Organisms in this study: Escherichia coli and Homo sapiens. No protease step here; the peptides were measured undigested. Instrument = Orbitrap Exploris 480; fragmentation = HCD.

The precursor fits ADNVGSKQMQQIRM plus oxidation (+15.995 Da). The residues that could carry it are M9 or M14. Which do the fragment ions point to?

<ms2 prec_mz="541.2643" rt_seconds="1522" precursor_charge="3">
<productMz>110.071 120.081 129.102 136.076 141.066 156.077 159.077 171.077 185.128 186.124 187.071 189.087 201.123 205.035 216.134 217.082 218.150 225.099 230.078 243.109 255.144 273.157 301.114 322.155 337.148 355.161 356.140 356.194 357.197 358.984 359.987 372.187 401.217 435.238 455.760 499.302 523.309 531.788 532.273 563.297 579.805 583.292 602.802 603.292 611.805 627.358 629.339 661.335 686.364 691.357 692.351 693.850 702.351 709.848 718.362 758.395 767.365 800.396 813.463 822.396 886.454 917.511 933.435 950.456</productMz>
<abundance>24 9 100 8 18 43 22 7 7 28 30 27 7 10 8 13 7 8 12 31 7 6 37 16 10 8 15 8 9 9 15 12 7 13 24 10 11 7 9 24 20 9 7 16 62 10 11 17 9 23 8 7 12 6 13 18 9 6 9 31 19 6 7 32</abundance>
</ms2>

M14 carries the modification: ADNVGSKQMQQIRM[Oxidation]. M14, not M9, is consistent with y2+ at 322.155, y4+ at 563.297 and y5+ at 691.357.

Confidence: 99%
What each peak is: y10++ at 611.805; b3+ at 301.114; y7+ at 950.456; y6+ at 822.396; b2+ at 187.071; y4+ at 563.297; y5+ at 691.357; a2+ at 159.077; y10-CH4SO++ at 579.805; y7-CH4SO+ at 886.454; y6-CH4SO+ at 758.395; y11++ at 661.335; y2+ at 322.155; y10-NH3++ at 603.292; y3+ at 435.238; y12++ at 718.362; y11-CH4SO++ at 629.339; y5-CH4SO+ at 627.358; y4-CH4SO+ at 499.302; y13-NH3++ at 767.365; y9++ at 583.292; y12-CH4SO++ at 686.364; internal GSKQ at 401.217; y7-NH3+ at 933.435; y10-H2O++ at 602.802; internal GSK-H2O at 255.144; internal GSK at 273.157; y12-NH3++ at 709.848; b8+ at 800.396